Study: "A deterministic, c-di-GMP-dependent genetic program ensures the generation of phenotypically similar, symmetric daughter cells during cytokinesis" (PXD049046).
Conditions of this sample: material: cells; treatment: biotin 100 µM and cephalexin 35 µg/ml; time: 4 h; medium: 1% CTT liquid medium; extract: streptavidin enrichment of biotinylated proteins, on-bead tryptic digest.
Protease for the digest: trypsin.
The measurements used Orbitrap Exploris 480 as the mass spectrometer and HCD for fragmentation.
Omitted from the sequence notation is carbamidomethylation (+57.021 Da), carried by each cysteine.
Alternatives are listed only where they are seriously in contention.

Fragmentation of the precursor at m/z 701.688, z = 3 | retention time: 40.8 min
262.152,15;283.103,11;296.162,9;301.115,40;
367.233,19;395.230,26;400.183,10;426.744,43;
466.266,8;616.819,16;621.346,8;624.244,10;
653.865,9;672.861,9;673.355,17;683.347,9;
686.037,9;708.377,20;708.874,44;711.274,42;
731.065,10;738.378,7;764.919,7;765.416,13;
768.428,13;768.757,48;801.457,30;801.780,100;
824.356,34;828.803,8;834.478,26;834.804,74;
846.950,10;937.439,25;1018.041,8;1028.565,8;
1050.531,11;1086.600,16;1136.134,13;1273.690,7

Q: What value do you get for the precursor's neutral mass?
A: With 1.00728 as the proton mass, (m/z − 1.00728) × 3 = 2102.042 Da.

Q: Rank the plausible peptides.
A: [-17.0265]-QALVAGQSPFAIILSCSDSR (99%)

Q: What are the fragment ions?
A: 711.274 is y6; 824.356 is y7; 395.230 is b4; 937.439 is y8; 367.233 is a4; 262.152 is y2; 1050.531 is y9; 624.244 is y5; 683.347 is y12 2+; 296.162 is b3; 466.266 is b5; 738.378 is b8

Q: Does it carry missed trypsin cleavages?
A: Missed sites: 0.

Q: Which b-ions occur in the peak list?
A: b3, b4, b5 and b8.

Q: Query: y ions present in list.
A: y2, y5, y6, y7, y8, y9 and y12.